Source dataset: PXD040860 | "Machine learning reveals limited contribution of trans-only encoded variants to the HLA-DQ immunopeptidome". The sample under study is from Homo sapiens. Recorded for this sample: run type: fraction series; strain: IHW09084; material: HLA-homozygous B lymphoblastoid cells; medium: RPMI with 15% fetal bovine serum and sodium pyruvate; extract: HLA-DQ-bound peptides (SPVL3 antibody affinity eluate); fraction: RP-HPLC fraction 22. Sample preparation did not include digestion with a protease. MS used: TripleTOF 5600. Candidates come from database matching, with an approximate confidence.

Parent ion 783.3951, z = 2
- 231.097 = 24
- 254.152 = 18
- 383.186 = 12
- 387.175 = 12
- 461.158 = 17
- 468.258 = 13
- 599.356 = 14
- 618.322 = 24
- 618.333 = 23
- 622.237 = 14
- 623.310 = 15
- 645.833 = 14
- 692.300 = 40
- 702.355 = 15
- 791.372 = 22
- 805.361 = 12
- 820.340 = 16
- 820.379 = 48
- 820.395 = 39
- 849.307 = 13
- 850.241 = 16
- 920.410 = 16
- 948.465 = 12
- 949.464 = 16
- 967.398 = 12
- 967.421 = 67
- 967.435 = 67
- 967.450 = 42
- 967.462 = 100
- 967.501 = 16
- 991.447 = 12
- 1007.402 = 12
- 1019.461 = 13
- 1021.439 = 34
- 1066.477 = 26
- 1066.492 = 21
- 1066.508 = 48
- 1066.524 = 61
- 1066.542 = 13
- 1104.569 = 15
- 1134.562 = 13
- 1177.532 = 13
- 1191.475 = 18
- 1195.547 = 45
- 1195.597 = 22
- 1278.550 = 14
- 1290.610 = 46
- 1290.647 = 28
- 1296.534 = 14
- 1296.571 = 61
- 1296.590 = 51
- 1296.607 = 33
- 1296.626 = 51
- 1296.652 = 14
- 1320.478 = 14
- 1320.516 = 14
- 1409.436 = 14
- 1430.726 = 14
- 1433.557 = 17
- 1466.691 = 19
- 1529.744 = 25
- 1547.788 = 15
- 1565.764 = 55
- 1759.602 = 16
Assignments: 618.32 = y_6, 820.38 = y_8, 967.45 = y_9, 1066.52 = y_10, 1195.55 = y_11, 1296.61 = y_12, 1466.69 = y_14, 948.47 = b_9, 1104.57 = b_10, 1290.65 = b_12, 702.36 = b_13^2, 1177.53 = y_11-H2O
Best hit: VGITEVFSDRADLSG - firm
Modifications: none; Theoretical neutral mass: 1564.7733 Da; Error: +1.5 ppm; Matched intensity: 22%; Bonds covered: 10 of 14; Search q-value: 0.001; Organism: Bos taurus; Residues whose order the peaks leave open: G2-I3, S8-D9, A11-D12, S14-G15